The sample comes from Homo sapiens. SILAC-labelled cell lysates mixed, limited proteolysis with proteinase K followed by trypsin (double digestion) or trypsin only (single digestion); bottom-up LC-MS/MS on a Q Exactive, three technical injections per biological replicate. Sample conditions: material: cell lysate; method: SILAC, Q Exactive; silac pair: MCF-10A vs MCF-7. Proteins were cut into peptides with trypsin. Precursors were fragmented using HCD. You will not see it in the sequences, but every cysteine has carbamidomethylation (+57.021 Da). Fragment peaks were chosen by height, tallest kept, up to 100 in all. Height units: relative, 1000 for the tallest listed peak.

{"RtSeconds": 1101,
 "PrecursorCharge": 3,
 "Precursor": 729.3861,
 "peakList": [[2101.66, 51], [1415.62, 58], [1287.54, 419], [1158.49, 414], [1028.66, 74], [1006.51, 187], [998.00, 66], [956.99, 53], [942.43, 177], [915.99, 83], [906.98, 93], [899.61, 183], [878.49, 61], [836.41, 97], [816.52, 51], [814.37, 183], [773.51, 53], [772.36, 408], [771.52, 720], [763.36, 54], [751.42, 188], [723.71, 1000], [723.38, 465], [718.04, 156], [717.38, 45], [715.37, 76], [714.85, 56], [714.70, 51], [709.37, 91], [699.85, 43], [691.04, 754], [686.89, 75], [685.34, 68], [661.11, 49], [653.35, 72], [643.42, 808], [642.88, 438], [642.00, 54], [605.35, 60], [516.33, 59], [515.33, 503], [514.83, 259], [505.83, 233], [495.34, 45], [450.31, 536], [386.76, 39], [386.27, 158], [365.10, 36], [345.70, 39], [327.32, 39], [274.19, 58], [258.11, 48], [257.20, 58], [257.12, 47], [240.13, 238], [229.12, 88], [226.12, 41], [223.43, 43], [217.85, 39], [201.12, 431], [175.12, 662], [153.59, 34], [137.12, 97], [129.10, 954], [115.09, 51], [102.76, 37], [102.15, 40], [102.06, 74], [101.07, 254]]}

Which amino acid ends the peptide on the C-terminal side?
It is arginine (R).

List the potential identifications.
DLQGRDEQSEEKKKQLVR
Estimated confidence: very strong, 99%

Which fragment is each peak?
y1	175.12
y2	274.19
y4	515.33
y5	643.42
y6	771.52
y6^2	386.27
y7	899.61
y7^2	450.31
y8	1028.66
y8^2	514.83
y11^2	686.89
y12^2	751.42
y17^3	691.04
b2	229.12
b7	814.37
b8	942.43
b10	1158.49
b11	1287.54
b12	1415.62
b13^2	772.36
b14^2	836.41
b16^2	956.99
b17^2	1006.51
y8-H2O^2	505.83
y15-NH3^2	906.98
b13-H2O^2	763.36
b17-NH3^2	998.00
a2	201.12
prec-H2O^3	723.38
prec-NH3^3	723.71
internal KK	257.20
internal EQ	258.11
Q immonium	101.07
E immonium	102.06